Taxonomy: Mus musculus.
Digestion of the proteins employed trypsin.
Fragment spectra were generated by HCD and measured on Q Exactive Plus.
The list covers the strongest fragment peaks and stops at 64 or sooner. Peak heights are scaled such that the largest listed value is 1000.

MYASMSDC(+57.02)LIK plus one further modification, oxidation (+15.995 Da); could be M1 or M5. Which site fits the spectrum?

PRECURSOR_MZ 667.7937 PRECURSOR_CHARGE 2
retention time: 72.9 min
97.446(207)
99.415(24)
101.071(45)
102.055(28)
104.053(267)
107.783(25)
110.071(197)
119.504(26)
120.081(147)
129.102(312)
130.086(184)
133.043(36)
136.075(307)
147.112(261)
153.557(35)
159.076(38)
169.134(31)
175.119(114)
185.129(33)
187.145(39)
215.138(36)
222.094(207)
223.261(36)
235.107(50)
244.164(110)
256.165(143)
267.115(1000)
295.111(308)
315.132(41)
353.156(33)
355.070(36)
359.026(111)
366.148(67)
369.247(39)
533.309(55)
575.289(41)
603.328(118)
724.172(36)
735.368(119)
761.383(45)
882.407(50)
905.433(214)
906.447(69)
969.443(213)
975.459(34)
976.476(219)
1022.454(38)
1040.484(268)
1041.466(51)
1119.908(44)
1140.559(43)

The modification is placed on M5, which gives MYASM(+15.99)SDC(+57.02)LIK. Supporting ion data: b2 at 295.111, y8 at 969.443 and y9 at 1040.484. Fit: M5, not M1.

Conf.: 99%
Fragment ions:
y1	147.112
y4	533.309
y6	735.368
y7	882.407
y8	969.443
y9	1040.484
b2	295.111
b3	366.148
y1-H2O	129.102
y1-NH3	130.086
y9-CH4SO	976.476
y9-H2O	1022.454
a2	267.115
AS internal	159.076
YA internal	235.107
imm. M	104.053
imm. C(cam)	133.043
imm. Y	136.075